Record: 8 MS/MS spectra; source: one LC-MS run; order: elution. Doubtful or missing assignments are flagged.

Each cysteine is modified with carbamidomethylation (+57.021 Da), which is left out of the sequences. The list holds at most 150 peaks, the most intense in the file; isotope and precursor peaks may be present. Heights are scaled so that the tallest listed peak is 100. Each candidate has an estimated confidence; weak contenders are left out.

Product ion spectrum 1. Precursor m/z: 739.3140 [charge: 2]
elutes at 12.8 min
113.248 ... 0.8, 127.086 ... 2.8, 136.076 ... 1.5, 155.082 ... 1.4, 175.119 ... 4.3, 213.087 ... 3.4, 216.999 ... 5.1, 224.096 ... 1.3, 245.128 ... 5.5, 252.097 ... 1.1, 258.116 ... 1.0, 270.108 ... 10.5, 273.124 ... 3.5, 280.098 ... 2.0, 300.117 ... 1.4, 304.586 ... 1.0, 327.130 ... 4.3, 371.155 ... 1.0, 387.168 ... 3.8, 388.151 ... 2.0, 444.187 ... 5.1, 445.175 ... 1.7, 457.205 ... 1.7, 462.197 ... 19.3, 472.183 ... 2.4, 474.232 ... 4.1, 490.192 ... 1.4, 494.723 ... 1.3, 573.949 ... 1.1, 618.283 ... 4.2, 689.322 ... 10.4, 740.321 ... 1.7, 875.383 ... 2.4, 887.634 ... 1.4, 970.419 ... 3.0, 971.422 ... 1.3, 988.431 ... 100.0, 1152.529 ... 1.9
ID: unknown

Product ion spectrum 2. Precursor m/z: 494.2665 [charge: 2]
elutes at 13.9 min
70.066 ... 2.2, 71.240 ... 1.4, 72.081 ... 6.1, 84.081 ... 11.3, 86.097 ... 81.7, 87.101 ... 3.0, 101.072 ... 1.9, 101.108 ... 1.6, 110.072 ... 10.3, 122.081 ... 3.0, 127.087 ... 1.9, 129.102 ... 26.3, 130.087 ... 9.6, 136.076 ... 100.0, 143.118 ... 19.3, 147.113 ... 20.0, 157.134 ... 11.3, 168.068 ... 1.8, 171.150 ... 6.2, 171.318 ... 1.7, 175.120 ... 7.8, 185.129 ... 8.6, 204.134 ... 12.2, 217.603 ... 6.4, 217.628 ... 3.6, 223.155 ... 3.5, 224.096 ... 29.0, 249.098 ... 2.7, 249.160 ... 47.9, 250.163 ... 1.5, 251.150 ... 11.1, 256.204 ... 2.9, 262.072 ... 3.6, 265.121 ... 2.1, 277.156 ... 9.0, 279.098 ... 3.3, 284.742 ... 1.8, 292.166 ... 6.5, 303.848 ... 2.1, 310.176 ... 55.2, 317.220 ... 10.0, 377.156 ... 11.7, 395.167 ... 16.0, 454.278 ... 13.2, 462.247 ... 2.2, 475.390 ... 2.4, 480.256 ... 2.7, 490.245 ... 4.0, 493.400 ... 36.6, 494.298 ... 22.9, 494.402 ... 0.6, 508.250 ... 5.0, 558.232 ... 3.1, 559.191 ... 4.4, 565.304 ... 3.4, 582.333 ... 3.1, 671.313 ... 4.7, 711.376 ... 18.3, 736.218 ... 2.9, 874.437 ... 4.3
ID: LYEQHLGK (99%)
Calculated monoisotopic mass: 986.5185 Da
Bonds covered: 7 of 7
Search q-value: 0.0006
Peak identities:
Y immonium 136.076
L/I immonium 86.097
a2 249.160
y1-18 129.102
y1 147.113
y6 711.376
internal EQH 395.167
y4 454.278
y2 204.134
internal EQH-18 377.156
K-17 immonium 84.081
internal HL 251.150
H immonium 110.072
y3 317.220
y1-17 130.087
b2 277.156
internal EQHL 508.250
b5 671.313
y7 874.437
internal HL-28 223.155
y5-17 565.304
y5 582.333
internal YEQH 558.232
L/I immonium+i 87.101
Q immonium 101.072
K immonium 101.108
a2+i 250.163

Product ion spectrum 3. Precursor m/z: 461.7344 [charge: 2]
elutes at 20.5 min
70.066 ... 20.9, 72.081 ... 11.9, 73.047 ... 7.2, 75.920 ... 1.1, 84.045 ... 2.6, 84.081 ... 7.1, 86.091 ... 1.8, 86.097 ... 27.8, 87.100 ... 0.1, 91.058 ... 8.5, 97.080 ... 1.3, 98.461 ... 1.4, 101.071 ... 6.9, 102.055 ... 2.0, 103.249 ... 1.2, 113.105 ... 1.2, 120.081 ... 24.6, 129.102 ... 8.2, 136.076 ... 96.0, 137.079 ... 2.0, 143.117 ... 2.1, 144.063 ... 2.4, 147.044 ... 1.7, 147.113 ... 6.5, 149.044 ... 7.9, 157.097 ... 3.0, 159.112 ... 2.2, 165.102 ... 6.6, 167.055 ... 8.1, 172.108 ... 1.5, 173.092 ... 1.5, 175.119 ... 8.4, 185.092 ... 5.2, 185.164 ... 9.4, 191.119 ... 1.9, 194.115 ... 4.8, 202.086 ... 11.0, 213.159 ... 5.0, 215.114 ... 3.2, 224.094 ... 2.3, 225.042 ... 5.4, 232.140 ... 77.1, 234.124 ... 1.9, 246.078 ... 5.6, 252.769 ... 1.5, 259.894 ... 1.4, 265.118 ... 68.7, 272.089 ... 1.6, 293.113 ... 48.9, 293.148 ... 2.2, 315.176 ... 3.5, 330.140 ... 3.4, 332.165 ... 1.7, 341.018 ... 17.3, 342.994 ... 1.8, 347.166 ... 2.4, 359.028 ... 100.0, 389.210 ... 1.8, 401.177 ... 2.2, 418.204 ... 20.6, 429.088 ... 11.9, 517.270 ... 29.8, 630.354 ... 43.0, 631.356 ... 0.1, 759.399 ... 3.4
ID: YEIVADGR (99%)
Calculated monoisotopic mass: 921.4556 Da
Bonds covered: 7 of 7
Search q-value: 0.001
Peak identities:
Y immonium 136.076
y2 232.140
a2 265.118
b2 293.113
y6 630.354
y5 517.270
L/I immonium 86.097
y4 418.204
V immonium 72.081
internal IV-28 185.164
y1 175.119
internal IV 213.159
y3-17 330.140
y7 759.399
y2-17 215.114
E-18 immonium 84.045
y3 347.166
y4-17 401.177
E immonium 102.055
Y immonium+i 137.079
y6+i 631.356
L/I immonium+i 87.100

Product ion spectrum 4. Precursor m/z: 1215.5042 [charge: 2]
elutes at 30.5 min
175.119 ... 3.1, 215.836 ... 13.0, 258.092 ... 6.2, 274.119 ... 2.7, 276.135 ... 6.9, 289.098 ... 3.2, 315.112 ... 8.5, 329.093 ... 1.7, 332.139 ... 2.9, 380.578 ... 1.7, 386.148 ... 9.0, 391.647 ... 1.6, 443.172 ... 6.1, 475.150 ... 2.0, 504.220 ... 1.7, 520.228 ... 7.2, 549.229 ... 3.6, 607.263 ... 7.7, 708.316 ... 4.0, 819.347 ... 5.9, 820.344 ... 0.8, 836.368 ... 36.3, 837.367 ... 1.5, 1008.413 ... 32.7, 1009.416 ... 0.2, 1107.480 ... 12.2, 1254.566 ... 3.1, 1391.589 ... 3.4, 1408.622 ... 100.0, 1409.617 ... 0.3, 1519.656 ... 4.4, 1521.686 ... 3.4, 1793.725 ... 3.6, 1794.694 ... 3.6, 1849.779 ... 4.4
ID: GSFQCGPCQPGFVGDQTSGCQR (90%)
Calculated monoisotopic mass: 2428.9947 Da
Bonds covered: 9 of 21
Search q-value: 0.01
Peak identities:
y13 1408.622
y7 836.368
y9 1008.413
y10 1107.480
internal PCQ 386.148
internal CGP 315.112
y5 607.263
y4 520.228
internal FQ 276.135
internal PC 258.092
internal QCGP 443.172
y7-17 819.347
y14-17 1519.656
y6 708.316
y13-17 1391.589
internal QC 289.098
y1 175.119
y11 1254.566
b3-18 274.119
y7+i 837.367
y7-17+i 820.344
y13+i 1409.617
y9+i 1009.416

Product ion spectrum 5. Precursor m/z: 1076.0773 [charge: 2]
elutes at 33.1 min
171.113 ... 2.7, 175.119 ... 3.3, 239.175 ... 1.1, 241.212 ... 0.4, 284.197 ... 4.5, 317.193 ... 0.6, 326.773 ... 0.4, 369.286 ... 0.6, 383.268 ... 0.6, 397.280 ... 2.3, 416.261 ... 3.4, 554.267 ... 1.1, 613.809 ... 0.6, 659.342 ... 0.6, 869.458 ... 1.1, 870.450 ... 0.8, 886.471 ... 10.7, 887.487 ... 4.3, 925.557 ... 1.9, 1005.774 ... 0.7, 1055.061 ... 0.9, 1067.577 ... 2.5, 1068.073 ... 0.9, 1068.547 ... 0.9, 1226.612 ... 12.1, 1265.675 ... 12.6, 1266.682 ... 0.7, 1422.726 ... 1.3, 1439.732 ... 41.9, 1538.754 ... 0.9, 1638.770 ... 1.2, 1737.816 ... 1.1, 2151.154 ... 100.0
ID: VAIIVTDGRPQDQVNEVAAR (90%)
Calculated monoisotopic mass: 2150.1444 Da
Bonds covered: 10 of 19
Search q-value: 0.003
Peak identities:
p 2151.154
y13 1439.732
b12 1265.675
y11 1226.612
y8 886.471
b3 284.197
y4 416.261
y1 175.119
b2 171.113
b4 397.280
y15-17 1638.770
b12+i 1266.682
a4 369.286
y11(2+) 613.809
y6 659.342
y3 317.193

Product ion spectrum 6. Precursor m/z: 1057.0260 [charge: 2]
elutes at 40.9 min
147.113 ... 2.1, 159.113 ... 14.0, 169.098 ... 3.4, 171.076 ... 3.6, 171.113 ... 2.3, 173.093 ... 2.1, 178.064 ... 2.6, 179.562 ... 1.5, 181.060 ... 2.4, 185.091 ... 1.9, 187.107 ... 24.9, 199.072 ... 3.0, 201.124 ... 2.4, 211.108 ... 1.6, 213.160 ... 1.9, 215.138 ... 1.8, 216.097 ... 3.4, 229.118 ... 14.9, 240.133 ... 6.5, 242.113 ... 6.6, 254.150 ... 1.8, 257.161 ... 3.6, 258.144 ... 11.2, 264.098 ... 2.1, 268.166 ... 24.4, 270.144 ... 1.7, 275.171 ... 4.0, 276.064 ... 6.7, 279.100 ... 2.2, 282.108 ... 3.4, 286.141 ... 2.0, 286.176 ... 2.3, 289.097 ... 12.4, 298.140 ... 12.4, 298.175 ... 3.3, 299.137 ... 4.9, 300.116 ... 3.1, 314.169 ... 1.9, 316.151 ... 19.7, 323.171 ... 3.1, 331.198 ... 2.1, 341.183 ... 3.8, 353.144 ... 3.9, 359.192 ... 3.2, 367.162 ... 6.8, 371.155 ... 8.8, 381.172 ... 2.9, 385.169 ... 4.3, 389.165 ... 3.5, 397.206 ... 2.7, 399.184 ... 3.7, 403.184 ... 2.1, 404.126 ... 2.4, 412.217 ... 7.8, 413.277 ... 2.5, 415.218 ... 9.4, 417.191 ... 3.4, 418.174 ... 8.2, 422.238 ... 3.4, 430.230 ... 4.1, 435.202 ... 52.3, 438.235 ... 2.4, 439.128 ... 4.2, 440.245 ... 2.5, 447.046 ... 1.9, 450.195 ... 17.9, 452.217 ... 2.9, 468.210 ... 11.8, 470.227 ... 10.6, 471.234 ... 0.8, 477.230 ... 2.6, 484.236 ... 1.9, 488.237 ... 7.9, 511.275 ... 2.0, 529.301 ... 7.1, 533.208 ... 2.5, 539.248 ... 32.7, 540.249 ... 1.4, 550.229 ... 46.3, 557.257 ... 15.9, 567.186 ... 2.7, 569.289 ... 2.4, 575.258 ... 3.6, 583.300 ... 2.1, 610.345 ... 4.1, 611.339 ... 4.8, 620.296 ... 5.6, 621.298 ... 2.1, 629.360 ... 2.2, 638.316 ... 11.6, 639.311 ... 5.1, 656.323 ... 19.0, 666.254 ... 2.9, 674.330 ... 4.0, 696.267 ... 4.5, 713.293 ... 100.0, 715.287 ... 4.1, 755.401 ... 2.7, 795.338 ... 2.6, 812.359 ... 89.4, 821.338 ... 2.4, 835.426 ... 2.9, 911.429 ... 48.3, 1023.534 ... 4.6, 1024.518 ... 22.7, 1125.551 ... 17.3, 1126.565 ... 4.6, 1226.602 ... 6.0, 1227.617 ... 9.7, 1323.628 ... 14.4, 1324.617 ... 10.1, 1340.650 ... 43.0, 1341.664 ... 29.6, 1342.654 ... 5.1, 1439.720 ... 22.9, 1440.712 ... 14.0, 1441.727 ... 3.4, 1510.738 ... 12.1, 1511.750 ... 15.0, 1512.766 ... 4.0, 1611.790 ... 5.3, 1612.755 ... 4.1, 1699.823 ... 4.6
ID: VSVESTAVNTTLVVYDCQK (99%)
Calculated monoisotopic mass: 2112.0409 Da
Bonds covered: 16 of 18
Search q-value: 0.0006
Peak identities:
y5 713.293
y6 812.359
y3 435.202
y7 911.429
y4 550.229
y11 1340.650
y11+i 1341.664
b2 187.107
b3-18 268.166
y12 1439.720
y8 1024.518
internal SVE 316.151
b7-18 656.323
y9 1125.551
internal VE 229.118
y11-17 1323.628
y12+i 1440.712
a2 159.113
internal SVE-18 298.140
internal CQ 289.097
y2-17 258.144
b4 415.218
y3-17 418.174
internal DC 276.064
y10 1226.602
y14 1611.790
y9+i 1126.565
y5-17 696.267
internal YDC 439.128
internal NTTL 430.230
y2 275.171
b7 674.330
y2-18 257.161
internal ESTA 389.165
y12+2i 1441.727
internal NT 216.097
b2-18 169.098
y3-18 417.191
internal STAV 359.192
b8-18 755.401
b4-18 397.206
internal YDCQ 567.186
internal VVYD 477.230
y6-17 795.338
y4-17 533.208
internal TLVV 413.277
internal VE-28 201.124
internal DCQ 404.126
b3 286.176
internal AV 171.113
internal YD 279.100
internal SVES 403.184
internal TA 173.093
y1 147.113
internal LV 213.160
b5-18 484.236
internal TL 215.138
internal VE-18 211.108

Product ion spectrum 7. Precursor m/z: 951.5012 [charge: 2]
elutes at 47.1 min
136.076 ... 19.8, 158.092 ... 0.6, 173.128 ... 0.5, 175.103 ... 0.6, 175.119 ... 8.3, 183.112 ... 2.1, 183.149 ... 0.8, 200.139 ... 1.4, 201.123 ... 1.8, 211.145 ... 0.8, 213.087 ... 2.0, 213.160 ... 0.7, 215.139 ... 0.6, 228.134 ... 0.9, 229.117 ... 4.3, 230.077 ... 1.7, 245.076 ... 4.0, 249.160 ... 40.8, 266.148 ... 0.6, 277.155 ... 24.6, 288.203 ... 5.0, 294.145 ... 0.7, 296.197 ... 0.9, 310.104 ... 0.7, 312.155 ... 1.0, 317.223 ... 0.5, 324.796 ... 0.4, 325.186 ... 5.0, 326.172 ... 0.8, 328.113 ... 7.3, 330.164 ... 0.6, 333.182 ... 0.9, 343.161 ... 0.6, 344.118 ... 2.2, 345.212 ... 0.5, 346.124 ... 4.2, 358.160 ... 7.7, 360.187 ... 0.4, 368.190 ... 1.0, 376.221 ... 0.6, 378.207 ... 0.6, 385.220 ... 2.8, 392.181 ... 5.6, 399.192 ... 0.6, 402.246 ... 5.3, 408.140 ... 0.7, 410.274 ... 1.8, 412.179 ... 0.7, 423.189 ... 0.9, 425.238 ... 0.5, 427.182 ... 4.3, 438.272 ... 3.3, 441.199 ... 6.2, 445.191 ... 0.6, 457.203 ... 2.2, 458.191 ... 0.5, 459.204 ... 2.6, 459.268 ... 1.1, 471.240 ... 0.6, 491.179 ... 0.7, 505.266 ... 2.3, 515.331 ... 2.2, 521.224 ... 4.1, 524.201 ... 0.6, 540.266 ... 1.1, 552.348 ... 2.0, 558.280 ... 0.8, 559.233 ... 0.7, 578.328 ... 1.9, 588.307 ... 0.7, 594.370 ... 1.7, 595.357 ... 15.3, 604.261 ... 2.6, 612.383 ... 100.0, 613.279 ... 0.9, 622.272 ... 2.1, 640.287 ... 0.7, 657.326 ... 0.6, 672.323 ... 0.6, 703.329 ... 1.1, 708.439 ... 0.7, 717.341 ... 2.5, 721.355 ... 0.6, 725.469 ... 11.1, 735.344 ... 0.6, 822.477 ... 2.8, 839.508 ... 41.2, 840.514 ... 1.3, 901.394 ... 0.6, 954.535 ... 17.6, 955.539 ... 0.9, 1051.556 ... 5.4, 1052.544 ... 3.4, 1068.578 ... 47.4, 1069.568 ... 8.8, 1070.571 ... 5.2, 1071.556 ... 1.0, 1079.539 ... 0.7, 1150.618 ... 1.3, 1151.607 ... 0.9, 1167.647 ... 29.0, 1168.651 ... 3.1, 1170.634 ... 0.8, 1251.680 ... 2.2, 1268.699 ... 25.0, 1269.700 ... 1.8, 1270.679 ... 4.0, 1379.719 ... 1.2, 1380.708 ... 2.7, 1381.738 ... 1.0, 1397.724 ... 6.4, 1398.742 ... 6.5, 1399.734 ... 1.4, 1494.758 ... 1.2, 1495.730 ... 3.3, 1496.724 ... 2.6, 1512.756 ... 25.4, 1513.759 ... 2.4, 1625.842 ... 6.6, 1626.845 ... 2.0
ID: LYIDETVNDNIPLNLR (99%)
Calculated monoisotopic mass: 1900.9894 Da
Bonds covered: 14 of 15
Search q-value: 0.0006
Peak identities:
y5 612.383
y9 1068.578
y7 839.508
a2 249.160
y10 1167.647
y13 1512.756
y11 1268.699
b2 277.155
Y immonium 136.076
y8 954.535
y5-17 595.357
y6 725.469
y1 175.119
internal IDE 358.160
internal DET-18 328.113
y14 1625.842
internal YID 392.181
y9-17 1051.556
y3 402.246
internal NIP 325.186
y2 288.203
internal ID 229.117
internal DET 346.124
internal YIDE 521.224
internal DE 245.076
internal NIPL 438.272
y13-17 1495.730
y10+i 1168.651
y7-17 822.477
y3-17 385.220
y12-17 1380.708
y13-17+i 1496.724
b6-18 717.341
y13+i 1513.759
b4 505.266
y11-17 1251.680
internal NDNI 457.203
internal NDN 344.118
y4 515.331
internal TV-18 183.112
y14+i 1626.845
y11+i 1269.700
internal TV 201.123
internal ND 230.077
internal NI-28 200.139
y7+i 840.514
y10-17 1150.618
y12-18 1379.719
y13-18 1494.758
internal ETV-18 312.155
internal NI 228.134
y8+i 955.539
internal IP 211.145
internal IP-28 183.149
y6-17 708.439
y1-17 158.092
internal ETV 330.164
internal DNI 343.161
internal DETV 445.191
internal TV-28 173.128

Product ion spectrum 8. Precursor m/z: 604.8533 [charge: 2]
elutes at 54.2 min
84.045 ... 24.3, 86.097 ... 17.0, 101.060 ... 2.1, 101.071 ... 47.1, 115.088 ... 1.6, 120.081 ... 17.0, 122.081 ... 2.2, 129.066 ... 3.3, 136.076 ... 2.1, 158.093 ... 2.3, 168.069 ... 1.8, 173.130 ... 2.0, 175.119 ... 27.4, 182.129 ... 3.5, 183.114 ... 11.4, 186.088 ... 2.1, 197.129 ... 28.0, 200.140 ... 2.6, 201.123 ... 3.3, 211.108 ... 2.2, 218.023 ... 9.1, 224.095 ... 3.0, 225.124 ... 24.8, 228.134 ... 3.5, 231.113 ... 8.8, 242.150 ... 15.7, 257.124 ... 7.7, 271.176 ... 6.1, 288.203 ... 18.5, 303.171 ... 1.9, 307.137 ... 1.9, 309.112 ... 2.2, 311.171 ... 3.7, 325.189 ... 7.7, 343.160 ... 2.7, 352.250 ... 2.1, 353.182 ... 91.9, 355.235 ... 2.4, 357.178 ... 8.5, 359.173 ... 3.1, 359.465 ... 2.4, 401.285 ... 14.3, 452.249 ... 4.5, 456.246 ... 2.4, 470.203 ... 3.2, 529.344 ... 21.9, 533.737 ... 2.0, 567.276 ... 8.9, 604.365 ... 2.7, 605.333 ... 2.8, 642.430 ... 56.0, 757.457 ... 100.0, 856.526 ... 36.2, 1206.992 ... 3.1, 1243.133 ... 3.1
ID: (-17.03)-QLQVDLQILR (99%)
Calculated monoisotopic mass: 1207.6925 Da
Bonds covered: 8 of 9
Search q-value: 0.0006
Peak identities:
y6 757.457
b3 353.182
y5 642.430
Q immonium 101.071
y7 856.526
a2 197.129
y1 175.119
b2 225.124
a1 84.045
y4 529.344
y2 288.203
L/I immonium 86.097
internal LQ 242.150
y3 401.285
b5 567.276
internal DLQ 357.178
a3 325.189
y2-17 271.176
b4 452.249
internal QV 228.134
internal QVD 343.160
internal QV-28 200.140
internal LQVD 456.246
internal LQI 355.235
y1-17 158.093

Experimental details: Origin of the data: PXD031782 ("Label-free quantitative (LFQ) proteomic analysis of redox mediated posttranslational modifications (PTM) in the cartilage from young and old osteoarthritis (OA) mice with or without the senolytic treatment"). Organism(s): Mus musculus. The protease here was trypsin. Acquisition instrument: Q Exactive HF.